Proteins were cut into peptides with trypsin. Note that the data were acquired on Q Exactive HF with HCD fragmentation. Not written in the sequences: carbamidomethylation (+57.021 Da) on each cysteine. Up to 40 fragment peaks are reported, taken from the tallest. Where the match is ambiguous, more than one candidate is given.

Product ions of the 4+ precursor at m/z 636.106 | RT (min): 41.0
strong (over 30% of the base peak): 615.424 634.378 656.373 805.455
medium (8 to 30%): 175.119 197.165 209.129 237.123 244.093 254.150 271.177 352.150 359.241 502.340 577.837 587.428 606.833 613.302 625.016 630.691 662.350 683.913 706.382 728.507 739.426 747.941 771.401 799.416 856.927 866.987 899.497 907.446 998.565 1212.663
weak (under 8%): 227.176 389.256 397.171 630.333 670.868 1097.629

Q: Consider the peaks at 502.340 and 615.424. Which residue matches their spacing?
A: The interval measures 113.084 and matches leucine or isoleucine (L/I), residue mass 113.084.

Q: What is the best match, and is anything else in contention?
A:
1. KFLILITDGEAQDVVKDPAEALR	0.99

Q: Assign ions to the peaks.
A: {"y1": 175.119, "int LI": 227.176, "int QD": 244.093, "y2-NH3": 271.177, "y3": 359.241, "b3": 389.256, "b4": 502.340, "a5": 587.428, "y11^2": 606.833, "b5": 615.424, "y6": 656.373, "y12-NH3^2": 662.350, "y12^2": 670.868, "y13^2": 706.382, "b6": 728.507, "y7": 771.401, "y15^2": 799.416, "y16^2": 856.927, "y8": 899.497, "y17^2": 907.446, "y9": 998.565, "y10": 1097.629, "y11": 1212.663}